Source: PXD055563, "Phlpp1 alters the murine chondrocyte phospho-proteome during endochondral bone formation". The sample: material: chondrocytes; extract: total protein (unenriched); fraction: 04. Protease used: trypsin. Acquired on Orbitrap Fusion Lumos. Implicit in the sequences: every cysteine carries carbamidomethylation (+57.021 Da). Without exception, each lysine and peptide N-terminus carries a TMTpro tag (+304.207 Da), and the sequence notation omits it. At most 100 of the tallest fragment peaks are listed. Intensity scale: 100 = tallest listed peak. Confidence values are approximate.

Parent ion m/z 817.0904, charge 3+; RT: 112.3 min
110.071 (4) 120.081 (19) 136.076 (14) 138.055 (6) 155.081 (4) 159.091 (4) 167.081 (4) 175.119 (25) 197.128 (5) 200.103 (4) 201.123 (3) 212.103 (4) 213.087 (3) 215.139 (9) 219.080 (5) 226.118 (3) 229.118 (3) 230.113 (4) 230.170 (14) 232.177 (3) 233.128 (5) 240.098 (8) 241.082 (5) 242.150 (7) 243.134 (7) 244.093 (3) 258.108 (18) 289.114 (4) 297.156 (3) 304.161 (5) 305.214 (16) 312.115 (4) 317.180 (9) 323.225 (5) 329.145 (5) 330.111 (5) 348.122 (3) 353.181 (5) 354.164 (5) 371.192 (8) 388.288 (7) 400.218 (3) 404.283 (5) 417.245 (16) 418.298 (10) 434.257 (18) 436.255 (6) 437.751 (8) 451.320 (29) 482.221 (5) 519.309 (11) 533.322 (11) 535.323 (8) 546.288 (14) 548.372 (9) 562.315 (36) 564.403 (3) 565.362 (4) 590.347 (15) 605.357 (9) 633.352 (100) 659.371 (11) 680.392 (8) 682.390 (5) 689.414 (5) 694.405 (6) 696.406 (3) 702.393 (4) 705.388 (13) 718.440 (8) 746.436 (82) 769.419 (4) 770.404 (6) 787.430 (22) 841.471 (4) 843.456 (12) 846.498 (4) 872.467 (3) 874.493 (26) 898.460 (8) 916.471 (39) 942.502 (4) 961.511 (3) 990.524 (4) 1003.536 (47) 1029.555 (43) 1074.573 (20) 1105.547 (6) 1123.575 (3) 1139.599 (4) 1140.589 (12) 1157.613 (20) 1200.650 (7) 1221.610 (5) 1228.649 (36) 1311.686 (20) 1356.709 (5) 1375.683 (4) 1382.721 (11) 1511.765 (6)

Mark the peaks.
175.119 y1, 200.103 int(QA), 215.139 int(LE-CO), 219.080 int(AM(ox)), 230.113 int(QE-CO), 240.098 int(QE-H2O), 242.150 int(LQ), 243.134 int(LE), 258.108 int(QE), 304.161 y2, 305.214 intact tag, 329.145 int(QEA), 330.111 int(EAM(ox)-H2O), 348.122 int(EAM(ox)), 353.181 int(LQE-H2O), 371.192 int(LQE), 400.218 y3-NH3, 417.245 y3, 434.257 b1, 546.288 y4, 562.315 b2, 605.357 a3, 633.352 b3, 659.371 y5, 718.440 a4, 746.436 b4, 769.419 y6-H2O, 770.404 y6-NH3, 787.430 y6, 846.498 a5, 874.493 b5, 898.460 y7-H2O, 916.471 y7, 1003.536 b6, 1029.555 y8, 1074.573 b7, 1139.599 y9-H2O, 1140.589 y9-NH3, 1157.613 y9, 1221.610 b8, 1228.649 y10, 1311.686 y11-CH4SO, 1356.709 b10-CH4SO, 1375.683 y11, 1382.721 y12-CH4SO, 1511.765 y13-CH4SO

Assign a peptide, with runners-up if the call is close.
EQALQEAM(ox)AQLEQLELER (prob. 0.99)
Probably co-isolated: IDFYFDENPYFENK, 3+, precursor 817.08. Ions: 451.320 y1, 533.322 b2, 565.362 y2, 680.392 b3, 694.405 y3, 841.471 y4, 843.456 b4, 990.524 b5, 1105.547 b6